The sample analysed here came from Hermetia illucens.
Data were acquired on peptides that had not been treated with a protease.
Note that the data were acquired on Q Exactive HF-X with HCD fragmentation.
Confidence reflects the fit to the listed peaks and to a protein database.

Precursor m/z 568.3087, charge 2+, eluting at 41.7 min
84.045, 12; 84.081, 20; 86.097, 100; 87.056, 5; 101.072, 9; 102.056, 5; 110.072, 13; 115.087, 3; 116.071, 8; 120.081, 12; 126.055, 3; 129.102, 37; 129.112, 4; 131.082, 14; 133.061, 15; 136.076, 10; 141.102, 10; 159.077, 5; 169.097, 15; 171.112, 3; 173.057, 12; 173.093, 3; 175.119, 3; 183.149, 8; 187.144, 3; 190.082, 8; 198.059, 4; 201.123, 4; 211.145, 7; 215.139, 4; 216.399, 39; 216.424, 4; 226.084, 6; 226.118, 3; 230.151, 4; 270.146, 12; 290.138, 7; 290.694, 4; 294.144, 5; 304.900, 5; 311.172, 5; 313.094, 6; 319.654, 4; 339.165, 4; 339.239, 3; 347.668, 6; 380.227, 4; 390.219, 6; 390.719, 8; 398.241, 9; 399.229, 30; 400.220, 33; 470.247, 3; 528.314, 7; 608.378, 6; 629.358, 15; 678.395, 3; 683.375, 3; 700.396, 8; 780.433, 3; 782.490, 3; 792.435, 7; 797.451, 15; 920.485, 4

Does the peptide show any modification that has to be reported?
Yes, the peptide carries cyclisation to pyroglutamate on the N-terminus.

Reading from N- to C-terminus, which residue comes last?
N, asparagine.

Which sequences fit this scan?
(-17.03)-QNLPATKPIGN
Probability correct: 0.99

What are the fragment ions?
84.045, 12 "a1"; 84.081, 20 "immonium K-NH3"; 86.097, 100 "immonium L/I"; 87.056, 5 "immonium N"; 101.072, 9 "immonium Q"; 102.056, 5 "unknown"; 110.072, 13 "unknown"; 115.087, 3 "unknown"; 116.071, 8 "unknown"; 120.081, 12 "unknown"; 126.055, 3 "unknown"; 129.102, 37 "unknown"; 129.112, 4 "unknown"; 131.082, 14 "unknown"; 133.061, 15 "y1"; 136.076, 10 "unknown"; 141.102, 10 "internal PA-CO"; 159.077, 5 "unknown"; 169.097, 15 "internal PA"; 171.112, 3 "internal IG"; 173.057, 12 "y2-NH3"; 173.093, 3 "internal AT"; 175.119, 3 "unknown"; 183.149, 8 "internal LP-CO"; 187.144, 3 "unknown"; 190.082, 8 "y2"; 198.059, 4 "unknown"; 201.123, 4 "unknown"; 211.145, 7 "internal LP"; 215.139, 4 "unknown"; 216.399, 39 "unknown"; 216.424, 4 "unknown"; 226.084, 6 "b2"; 226.118, 3 "unknown"; 230.151, 4 "internal TK"; 270.146, 12 "internal PAT"; 290.138, 7 "unknown"; 290.694, 4 "unknown"; 294.144, 5 "unknown"; 304.900, 5 "unknown"; 311.172, 5 "a3"; 313.094, 6 "unknown"; 319.654, 4 "unknown"; 339.165, 4 "b3"; 339.239, 3 "internal KPI"; 347.668, 6 "unknown"; 380.227, 4 "unknown"; 390.219, 6 "y8-H2O^2+"; 390.719, 8 "y8-NH3^2+"; 398.241, 9 "internal PATK"; 399.229, 30 "y8^2+"; 400.220, 33 "y4"; 470.247, 3 "unknown"; 528.314, 7 "y5"; 608.378, 6 "internal PATKPI"; 629.358, 15 "y6"; 678.395, 3 "unknown"; 683.375, 3 "y7-NH3"; 700.396, 8 "y7"; 780.433, 3 "y8-NH3"; 782.490, 3 "unknown"; 792.435, 7 "unknown"; 797.451, 15 "y8"; 920.485, 4 "unknown"

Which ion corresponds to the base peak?
The ion immonium L/I accounts for m/z 86.097: the immonium ion of leucine or isoleucine.